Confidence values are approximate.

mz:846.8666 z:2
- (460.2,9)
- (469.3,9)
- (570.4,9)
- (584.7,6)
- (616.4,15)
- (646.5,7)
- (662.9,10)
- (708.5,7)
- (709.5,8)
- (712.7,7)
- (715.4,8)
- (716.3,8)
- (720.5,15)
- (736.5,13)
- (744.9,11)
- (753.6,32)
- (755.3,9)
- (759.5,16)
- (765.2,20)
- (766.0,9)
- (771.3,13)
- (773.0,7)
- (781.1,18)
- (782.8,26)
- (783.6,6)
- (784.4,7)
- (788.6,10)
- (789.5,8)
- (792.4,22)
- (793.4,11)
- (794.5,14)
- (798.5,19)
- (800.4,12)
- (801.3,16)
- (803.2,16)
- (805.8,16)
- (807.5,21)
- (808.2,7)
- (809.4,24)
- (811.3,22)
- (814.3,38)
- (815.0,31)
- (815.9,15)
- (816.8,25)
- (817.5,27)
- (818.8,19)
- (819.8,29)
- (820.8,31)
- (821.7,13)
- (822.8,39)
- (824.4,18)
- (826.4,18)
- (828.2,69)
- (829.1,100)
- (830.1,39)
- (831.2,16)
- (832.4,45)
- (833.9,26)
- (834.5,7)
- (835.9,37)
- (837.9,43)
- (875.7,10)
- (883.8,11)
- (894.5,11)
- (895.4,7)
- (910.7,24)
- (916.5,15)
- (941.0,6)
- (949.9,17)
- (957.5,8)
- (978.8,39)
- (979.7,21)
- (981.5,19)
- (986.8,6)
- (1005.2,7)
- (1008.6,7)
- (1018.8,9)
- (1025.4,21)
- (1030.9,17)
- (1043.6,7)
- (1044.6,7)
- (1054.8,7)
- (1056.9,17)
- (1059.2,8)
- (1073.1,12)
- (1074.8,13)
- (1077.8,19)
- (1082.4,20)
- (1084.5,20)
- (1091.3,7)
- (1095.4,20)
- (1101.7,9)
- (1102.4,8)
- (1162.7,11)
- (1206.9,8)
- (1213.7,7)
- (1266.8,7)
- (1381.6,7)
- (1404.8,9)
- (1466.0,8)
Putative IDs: {"VEEEEVEEQDSTNR": "very likely, 90%"}
PTMs: none; Intensity explained: 11%; Taxon: Selaginella moellendorffii; Neutral mass: 1691.719 Da; Residues the ladder does not order: V1-E5, E7-R14
Interpreted peaks:
460.2  y4-NH3
469.3  b4-H2O
616.4  b5
715.4  b6
826.4  b7-H2O
837.9  precursor-H2O 2+
978.8  y8
979.7  y8 iso1
1084.5  b9-NH3

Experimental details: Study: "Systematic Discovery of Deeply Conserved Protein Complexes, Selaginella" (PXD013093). The sample under study is from Selaginella moellendorffii. Digestion was done with trypsin. Acquisition instrument: Orbitrap Fusion Lumos. Fragment masses are of low resolution, good to about 0.5 m/z.